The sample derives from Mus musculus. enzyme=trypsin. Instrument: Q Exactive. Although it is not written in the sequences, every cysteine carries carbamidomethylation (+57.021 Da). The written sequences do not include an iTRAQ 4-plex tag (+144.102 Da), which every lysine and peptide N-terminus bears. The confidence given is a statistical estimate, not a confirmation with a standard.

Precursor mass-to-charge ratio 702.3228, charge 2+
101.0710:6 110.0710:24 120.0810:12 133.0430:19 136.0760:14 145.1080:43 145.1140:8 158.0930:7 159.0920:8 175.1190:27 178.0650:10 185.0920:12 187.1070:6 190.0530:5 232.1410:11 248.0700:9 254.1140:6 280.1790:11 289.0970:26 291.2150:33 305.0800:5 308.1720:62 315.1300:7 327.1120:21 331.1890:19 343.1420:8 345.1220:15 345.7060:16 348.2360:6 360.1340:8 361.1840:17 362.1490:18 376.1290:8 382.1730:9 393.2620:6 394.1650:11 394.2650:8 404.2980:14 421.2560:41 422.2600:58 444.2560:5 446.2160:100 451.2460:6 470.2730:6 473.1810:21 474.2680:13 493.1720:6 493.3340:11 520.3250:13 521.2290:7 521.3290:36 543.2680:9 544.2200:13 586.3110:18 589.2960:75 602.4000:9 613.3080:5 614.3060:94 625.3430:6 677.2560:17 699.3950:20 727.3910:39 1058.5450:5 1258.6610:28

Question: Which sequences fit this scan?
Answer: WDPAIPSCQAD
Estimated confidence: 0.99

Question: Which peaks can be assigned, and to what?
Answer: 101.0710 imm. Q, 133.0430 imm. C(cam), 145.1080 intact tag, 159.0920 imm. W, 315.1300 y3-H2O, 327.1120 int(PSC-H2O), 331.1890 b1, 345.1220 int(PSC), 360.1340 int(CQA), 376.1290 int(SCQ), 446.2160 b2, 473.1810 int(PSCQ), 493.1720 y4, 543.2680 b3, 544.2200 int(PSCQA), 586.3110 a4, 614.3060 b4, 677.2560 y6, 699.3950 a5, 727.3910 b5

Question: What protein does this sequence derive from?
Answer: Zona pellucida sperm-binding protein 3 receptor (Zp3r, Q60736), residues 404 to 414.

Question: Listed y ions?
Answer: y4 and y6.